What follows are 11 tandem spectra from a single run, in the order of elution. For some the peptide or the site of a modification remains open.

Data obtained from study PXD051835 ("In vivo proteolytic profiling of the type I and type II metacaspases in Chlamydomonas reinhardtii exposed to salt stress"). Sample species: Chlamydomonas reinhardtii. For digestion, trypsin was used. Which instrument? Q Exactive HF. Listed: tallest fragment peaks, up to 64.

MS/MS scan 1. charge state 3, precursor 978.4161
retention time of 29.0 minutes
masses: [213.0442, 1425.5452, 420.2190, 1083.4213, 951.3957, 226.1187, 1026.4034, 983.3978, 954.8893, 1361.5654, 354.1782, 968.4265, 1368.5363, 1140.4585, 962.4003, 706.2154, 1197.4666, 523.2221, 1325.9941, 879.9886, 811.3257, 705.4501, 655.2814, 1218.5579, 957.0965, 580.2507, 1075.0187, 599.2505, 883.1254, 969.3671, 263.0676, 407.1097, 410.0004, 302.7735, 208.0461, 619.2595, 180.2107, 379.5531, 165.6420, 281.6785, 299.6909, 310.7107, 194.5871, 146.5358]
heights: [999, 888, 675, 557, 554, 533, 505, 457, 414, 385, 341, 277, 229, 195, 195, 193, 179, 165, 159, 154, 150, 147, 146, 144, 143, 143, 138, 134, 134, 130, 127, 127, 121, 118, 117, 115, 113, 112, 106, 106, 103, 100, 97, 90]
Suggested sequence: EAPQQGQGTAGPSGGGGAGGGGGGGGGTEM[Oxidation]DGTSR
Estimated confidence: 0.90
Runners-up: -
Modifications: oxidation on M30; Molecular formula: C111H177N41O51S; Source protein: Protein Abitram (CHLRE_09g392400v5, A0A2K3DDF4); Species: Chlamydomonas reinhardtii; Order not shown by the fragments: E1-A10, P12-A18, G26-T28, E29-D31, G32-R35
What each peak is:
* 226.12 = int. PQ
* 263.07 = int. M[Oxidation]D
* 354.18 = int. PQQ
* 420.22 = y4
* 599.25 = y13 2+
* 811.33 = y7
* 951.40 = y9-H2O
* 954.89 = y24 2+
* 968.43 = b10
* 983.40 = y25 2+
* 1026.40 = y10
* 1083.42 = y11
* 1140.46 = y12
* 1197.47 = y13
* 1361.57 = y17-CH4SO
* 1368.54 = y16
* 1425.55 = y17

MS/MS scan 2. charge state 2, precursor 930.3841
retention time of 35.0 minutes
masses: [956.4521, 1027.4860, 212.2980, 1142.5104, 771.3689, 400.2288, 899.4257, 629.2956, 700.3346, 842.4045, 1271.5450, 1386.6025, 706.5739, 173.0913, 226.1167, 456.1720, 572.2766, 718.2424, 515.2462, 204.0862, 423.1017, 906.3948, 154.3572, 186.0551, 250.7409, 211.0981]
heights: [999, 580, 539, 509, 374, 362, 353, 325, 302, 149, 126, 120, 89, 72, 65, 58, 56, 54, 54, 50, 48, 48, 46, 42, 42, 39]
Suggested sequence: ATADDDEDAGGAAAGGDAGPR
Estimated confidence: 0.99
Runners-up: -
Modifications: none; Molecular formula: C71H110N24O35; Source protein: SKI-interacting protein SKIP SNW domain-containing protein (CHLRE_01g051100v5, A0A2K3E831); Species: Chlamydomonas reinhardtii; Order not shown by the fragments: A1-T2, A3-D6, A18-R21
What each peak is:
* 173.09 = b2
* 226.12 = b3-H2O
* 400.23 = y4
* 456.17 = b5-H2O
* 515.25 = y5
* 572.28 = y6
* 629.30 = y7
* 700.33 = y8
* 718.24 = b7
* 771.37 = y9
* 842.40 = y10
* 899.43 = y11
* 956.45 = y12
* 1027.49 = y13
* 1142.51 = y14
* 1271.55 = y15

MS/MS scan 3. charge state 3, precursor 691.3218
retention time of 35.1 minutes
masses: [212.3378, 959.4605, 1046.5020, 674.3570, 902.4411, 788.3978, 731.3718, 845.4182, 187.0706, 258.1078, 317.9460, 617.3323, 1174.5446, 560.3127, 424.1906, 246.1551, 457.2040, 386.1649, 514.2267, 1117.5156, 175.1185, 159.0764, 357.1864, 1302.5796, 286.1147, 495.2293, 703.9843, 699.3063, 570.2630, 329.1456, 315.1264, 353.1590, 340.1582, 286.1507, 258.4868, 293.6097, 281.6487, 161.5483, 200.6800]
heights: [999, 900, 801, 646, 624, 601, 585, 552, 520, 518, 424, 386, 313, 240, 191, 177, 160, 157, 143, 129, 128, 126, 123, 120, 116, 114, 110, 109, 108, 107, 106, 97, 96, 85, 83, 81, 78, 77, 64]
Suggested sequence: DAAAGAGGAGAGAGASGGGGGGGGSAVAR
Estimated confidence: 0.99
Runners-up: -
Modifications: none; Molecular formula: C79H130N32O34; Source protein: Arp2/3 complex 41 kDa subunit (CHLRE_16g648100v5, A0A2K3CSQ7); Species: Chlamydomonas reinhardtii; Order not shown by the fragments: D1-A2, G8-G10, A11-A13, G24-V27
What each peak is:
* 159.08 = a2
* 175.12 = y1
* 187.07 = b2
* 246.16 = y2
* 258.11 = b3
* 329.15 = b4
* 357.19 = y9-H2O 2+
* 386.16 = b5
* 457.20 = b6
* 514.23 = b7
* 560.31 = y6
* 617.33 = y7
* 674.36 = y8
* 699.31 = b10
* 731.37 = y9
* 788.40 = y10
* 845.42 = y11
* 902.44 = y12
* 959.46 = y13
* 1046.50 = y14
* 1117.52 = y15
* 1174.54 = y16

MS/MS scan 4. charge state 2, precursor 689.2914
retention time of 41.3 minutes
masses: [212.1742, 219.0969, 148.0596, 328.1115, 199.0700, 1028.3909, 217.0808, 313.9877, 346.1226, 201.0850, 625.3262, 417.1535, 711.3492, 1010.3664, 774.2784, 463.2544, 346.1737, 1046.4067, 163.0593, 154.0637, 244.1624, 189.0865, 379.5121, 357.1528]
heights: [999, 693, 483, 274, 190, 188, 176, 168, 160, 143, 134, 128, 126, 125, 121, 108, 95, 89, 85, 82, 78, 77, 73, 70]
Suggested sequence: DTEAEGGGGAGGSIAE
Estimated confidence: 0.90
Runners-up: -
Modifications: none; Molecular formula: C53H84N16O27; Source protein: Uncharacterized protein (CHLRE_09g391100v5, A0A2K3DDH8); Species: Chlamydomonas reinhardtii; Order not shown by the fragments: D1-T2, E5-G9, A10-S13
What each peak is:
* 148.06 = y1
* 189.09 = a2
* 199.07 = b2-H2O
* 201.09 = y2-H2O
* 217.08 = b2
* 219.10 = y2
* 328.11 = b3-H2O
* 346.12 = b3
* 417.15 = b4
* 774.28 = b9
* 1028.39 = b13-H2O
* 1046.41 = b13

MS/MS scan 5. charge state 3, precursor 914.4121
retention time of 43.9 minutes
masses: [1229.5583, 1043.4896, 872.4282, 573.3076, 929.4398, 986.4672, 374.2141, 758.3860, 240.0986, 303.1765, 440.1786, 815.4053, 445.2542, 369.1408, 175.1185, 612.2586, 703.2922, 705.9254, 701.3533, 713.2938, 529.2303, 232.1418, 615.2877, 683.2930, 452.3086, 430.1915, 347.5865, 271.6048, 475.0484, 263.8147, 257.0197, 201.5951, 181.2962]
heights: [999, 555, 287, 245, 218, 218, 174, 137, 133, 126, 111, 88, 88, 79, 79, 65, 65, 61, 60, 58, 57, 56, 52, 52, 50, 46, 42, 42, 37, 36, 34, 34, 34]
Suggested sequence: EQEAATAGGGGGGAGGGGAVGEGGGGGGGAGAAAAGR
Estimated confidence: 0.90
Runners-up: -
Modifications: none; Molecular formula: C105H169N41O46; Source protein: Uncharacterized protein (CHLRE_08g361250v5, A0A2K3DGH7); Species: Chlamydomonas reinhardtii; Order not shown by the fragments: E1-A5, T6-V20, G21-E22, G28-A30, G31-A32
What each peak is:
* 175.12 = y1
* 232.14 = y2
* 240.10 = b2-H2O
* 303.18 = y3
* 369.14 = b3-H2O
* 374.21 = y4
* 440.18 = b4-H2O
* 445.25 = y5
* 529.23 = b5
* 573.31 = y7
* 612.26 = b6-H2O
* 615.29 = y17 2+
* 683.29 = b7-H2O
* 758.39 = y10
* 815.41 = y11
* 872.43 = y12
* 929.44 = y13
* 986.47 = y14
* 1043.49 = y15
* 1229.56 = y17

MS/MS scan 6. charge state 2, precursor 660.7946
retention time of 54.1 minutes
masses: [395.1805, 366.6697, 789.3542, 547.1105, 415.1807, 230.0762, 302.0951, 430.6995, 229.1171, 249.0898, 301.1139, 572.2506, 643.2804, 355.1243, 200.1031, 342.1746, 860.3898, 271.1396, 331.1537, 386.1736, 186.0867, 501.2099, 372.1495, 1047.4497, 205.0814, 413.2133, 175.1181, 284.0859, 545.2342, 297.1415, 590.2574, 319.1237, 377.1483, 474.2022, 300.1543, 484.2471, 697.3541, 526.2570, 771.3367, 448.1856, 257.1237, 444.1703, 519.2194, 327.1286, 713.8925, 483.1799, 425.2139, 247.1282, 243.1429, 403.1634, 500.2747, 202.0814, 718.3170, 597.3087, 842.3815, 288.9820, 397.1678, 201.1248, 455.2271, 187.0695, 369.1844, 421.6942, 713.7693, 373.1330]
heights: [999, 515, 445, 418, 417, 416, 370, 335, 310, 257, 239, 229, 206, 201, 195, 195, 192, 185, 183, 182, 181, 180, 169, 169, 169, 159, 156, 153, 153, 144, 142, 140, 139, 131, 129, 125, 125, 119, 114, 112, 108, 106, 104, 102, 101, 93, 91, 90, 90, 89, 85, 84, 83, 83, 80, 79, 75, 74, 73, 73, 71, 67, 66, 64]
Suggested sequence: M[Oxidation]TGAAAAAAGAAANDA
Estimated confidence: 0.99
Runners-up: -
Modifications: oxidation on M1; Molecular formula: C51H85N17O22S; Source protein: Uncharacterized protein (CHLRE_13g573550v5, A0A2K3CZZ3); Species: Chlamydomonas reinhardtii; Order not shown by the fragments: M1-T2, G3-A4, A8-G10, D15-A16
What each peak is:
* 187.07 = y2-H2O
* 200.10 = int. GAA
* 205.08 = y2
* 249.09 = b2
* 257.12 = int. AAN
* 271.14 = int. GAAA
* 301.11 = y3-H2O
* 302.10 = y3-NH3
* 319.12 = y3
* 372.15 = y4-H2O
* 373.13 = y4-NH3
* 377.15 = b4
* 444.17 = y5-NH3
* 448.19 = b5
* 455.23 = b6-CH4SO
* 501.21 = b6-H2O
* 519.22 = b6
* 526.26 = b7-CH4SO
* 572.25 = b7-H2O
* 590.26 = b7
* 643.28 = b8-H2O
* 771.34 = b10-H2O
* 789.35 = b10
* 842.38 = b11-H2O
* 860.39 = b11

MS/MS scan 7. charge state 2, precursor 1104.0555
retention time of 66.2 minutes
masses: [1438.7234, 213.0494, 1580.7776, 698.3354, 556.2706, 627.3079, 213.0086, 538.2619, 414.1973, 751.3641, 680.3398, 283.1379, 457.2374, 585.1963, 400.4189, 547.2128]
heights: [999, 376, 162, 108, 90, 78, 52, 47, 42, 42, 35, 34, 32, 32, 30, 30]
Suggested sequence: AAAPSSAAAAPAAASSPATSASPAPR
Estimated confidence: 0.60
Runners-up: none of these - 0.40
What each peak is:
* 414.20 = int. PSSAA
* 538.26 = b7-H2O
* 556.27 = b7
* 627.31 = b8
* 680.34 = b9-H2O
* 751.36 = b10-H2O
* 1438.72 = y16

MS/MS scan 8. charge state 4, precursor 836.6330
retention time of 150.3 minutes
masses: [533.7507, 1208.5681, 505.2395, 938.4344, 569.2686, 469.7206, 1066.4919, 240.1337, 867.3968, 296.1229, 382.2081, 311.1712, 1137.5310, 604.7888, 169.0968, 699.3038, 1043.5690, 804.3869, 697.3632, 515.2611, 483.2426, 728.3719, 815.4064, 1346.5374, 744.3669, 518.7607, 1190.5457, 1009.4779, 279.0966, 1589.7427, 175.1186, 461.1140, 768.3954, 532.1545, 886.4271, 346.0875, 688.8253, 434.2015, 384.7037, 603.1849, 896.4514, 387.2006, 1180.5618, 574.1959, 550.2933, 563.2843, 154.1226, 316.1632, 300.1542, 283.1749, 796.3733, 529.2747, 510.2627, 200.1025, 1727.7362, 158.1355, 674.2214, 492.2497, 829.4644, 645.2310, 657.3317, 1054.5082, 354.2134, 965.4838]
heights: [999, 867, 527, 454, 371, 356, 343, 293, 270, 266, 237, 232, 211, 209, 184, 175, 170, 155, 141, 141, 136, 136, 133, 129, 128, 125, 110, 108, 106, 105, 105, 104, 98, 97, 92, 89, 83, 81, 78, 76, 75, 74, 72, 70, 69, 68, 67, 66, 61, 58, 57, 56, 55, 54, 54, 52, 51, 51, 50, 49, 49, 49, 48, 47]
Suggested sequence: FPDGPGGAPAAAGAAPAAAAPAFAQSAAAADDDDLYN
Estimated confidence: 0.90
Runners-up: -
Modifications: none; Molecular formula: C146H211N39O52; Source protein: Uncharacterized protein (CHLRE_06g269950v5, A8HW56); Species: Chlamydomonas reinhardtii; Order not shown by the fragments: F1-A8, P9-A10, P16-L35, Y36-N37
What each peak is:
* 200.10 = int. AAG
* 240.13 = int. APA
* 279.10 = y2-NH3
* 296.12 = y2
* 311.17 = int. APAA
* 316.16 = int. PAF
* 346.09 = int. DDD
* 382.21 = int. PAAAA
* 387.20 = int. APAF
* 434.20 = int. FAQS
* 461.11 = int. DDDD
* 515.26 = int. PAFAQ
* 699.30 = b8
* 867.40 = b10
* 938.43 = b11
* 1009.48 = b12
* 1066.49 = b13
* 1137.53 = b14
* 1190.55 = b15-H2O
* 1208.57 = b15

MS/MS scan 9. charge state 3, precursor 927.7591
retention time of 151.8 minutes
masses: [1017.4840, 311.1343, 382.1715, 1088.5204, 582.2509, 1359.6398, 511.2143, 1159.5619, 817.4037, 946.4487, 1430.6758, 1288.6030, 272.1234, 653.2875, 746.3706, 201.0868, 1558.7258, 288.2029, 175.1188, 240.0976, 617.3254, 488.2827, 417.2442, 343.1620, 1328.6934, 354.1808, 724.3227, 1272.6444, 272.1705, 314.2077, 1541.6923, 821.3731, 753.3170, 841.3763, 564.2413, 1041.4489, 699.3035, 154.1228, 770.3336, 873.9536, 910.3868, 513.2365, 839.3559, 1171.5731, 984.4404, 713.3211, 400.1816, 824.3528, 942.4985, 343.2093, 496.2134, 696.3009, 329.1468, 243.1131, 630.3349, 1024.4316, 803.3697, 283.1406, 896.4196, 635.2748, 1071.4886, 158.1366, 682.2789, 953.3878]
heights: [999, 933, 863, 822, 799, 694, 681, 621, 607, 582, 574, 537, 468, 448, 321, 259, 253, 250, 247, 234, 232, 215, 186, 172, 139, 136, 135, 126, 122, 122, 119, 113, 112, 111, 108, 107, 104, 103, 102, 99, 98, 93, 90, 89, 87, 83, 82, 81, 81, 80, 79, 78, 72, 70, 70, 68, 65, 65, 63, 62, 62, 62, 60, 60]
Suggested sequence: [Gln->pyro-Glu]-QQAAEAAADAANQQAAEAAAEAEEAELR
Estimated confidence: 0.99
Runners-up: -
Modifications: cyclisation to pyroglutamate on the N-terminus; Molecular formula: C112H177N35O48; Source protein: Nucleolar 27S pre-rRNA processing Urb2/Npa2 C-terminal domain-containing protein (CHLRE_13g578950v5, A0A2K3D080); Species: Chlamydomonas reinhardtii; Order not shown by the fragments: Q1-Q2, A11-Q13
What each peak is:
* 175.12 = y1
* 201.09 = int. AE
* 240.10 = b2
* 272.12 = int. AAE
* 283.14 = a3
* 288.20 = y2
* 311.13 = b3
* 329.15 = int. AAAD
* 343.16 = int. AAEA
* 382.17 = b4
* 400.18 = int. QAAE
* 417.24 = y3
* 488.28 = y4
* 511.21 = b5
* 564.24 = b6-H2O
* 582.25 = b6
* 617.33 = y5
* 635.27 = b7-H2O
* 653.29 = b7
* 724.32 = b8
* 746.37 = y6
* 817.40 = y7
* 839.36 = b9
* 910.39 = b10
* 946.45 = y8
* 1017.48 = y9
* 1071.49 = y10-NH3
* 1088.52 = y10
* 1159.56 = y11
* 1288.60 = y12
* 1359.64 = y13
* 1430.68 = y14
* 1558.73 = y15

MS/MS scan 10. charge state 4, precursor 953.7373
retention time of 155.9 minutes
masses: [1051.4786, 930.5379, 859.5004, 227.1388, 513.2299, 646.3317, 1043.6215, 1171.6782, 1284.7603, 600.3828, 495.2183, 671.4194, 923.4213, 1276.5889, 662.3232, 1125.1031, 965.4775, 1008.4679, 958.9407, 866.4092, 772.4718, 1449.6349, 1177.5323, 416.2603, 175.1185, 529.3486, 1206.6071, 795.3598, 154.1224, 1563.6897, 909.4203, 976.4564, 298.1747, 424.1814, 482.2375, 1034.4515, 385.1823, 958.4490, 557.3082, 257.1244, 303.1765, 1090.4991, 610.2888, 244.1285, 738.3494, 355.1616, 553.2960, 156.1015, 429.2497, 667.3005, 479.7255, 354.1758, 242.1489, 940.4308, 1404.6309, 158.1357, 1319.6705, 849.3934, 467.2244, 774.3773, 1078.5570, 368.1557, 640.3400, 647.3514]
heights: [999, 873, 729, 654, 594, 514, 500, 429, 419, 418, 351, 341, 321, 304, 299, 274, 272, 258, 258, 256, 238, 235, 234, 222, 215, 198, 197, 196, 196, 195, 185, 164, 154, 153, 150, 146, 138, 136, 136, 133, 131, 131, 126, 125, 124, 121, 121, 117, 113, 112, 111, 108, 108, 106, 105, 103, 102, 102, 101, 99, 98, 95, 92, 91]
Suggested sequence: EASPGAPPSEQQQQQPQQQQQQVLQLASTAALLQR
Estimated confidence: 0.99
Runners-up: -
Modifications: none; Molecular formula: C160H263N51O57; Source protein: Nas2 N-terminal domain-containing protein (CHLRE_04g226950v5, A0A2K3DUP6); Species: Chlamydomonas reinhardtii; Order not shown by the fragments: E1-A6, P8-E10, P16-V23
What each peak is:
* 175.12 = y1
* 242.15 = int. LQ
* 244.13 = int. TAA
* 257.12 = int. QQ
* 303.18 = y2
* 354.18 = int. QQP
* 385.18 = int. QQQ
* 416.26 = y3
* 424.18 = b5-H2O
* 482.24 = int. QQQP
* 495.22 = b6-H2O
* 513.23 = b6
* 529.35 = y4
* 600.38 = y5
* 610.29 = b7
* 667.30 = int. PPSEQQ
* 671.42 = y6
* 738.35 = int. PQQQQQ
* 772.47 = y7
* 859.50 = y8
* 923.42 = b10
* 930.54 = y9
* 1034.45 = b11-NH3
* 1043.62 = y10
* 1051.48 = b11
* 1171.68 = y11
* 1284.76 = y12
* 1563.69 = b15

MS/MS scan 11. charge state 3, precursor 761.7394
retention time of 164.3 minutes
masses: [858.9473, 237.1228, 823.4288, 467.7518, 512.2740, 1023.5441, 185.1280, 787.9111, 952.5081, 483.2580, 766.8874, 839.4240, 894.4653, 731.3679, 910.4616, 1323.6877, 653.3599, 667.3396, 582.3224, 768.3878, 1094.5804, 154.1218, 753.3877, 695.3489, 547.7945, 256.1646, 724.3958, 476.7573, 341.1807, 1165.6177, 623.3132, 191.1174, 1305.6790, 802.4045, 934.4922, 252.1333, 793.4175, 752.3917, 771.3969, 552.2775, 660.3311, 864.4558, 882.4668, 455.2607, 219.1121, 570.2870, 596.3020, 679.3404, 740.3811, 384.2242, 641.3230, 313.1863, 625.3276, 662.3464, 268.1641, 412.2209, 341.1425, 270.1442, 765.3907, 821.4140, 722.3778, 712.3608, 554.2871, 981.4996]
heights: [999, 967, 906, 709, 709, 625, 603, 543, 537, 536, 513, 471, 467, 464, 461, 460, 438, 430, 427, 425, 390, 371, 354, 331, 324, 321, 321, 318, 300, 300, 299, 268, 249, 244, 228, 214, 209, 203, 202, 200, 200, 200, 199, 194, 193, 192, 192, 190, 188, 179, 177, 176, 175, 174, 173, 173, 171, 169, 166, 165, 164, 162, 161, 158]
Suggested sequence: AAAVAAAAAAAAAAATPAGSGSGAGKTAK
Estimated confidence: 0.45
Runners-up: none of these - 0.55
What each peak is:
* 313.19 = b4
* 384.22 = b5
* 455.26 = b6
* 934.49 = b13-H2O
* 952.51 = b13
* 1023.54 = b14
* 1094.58 = b15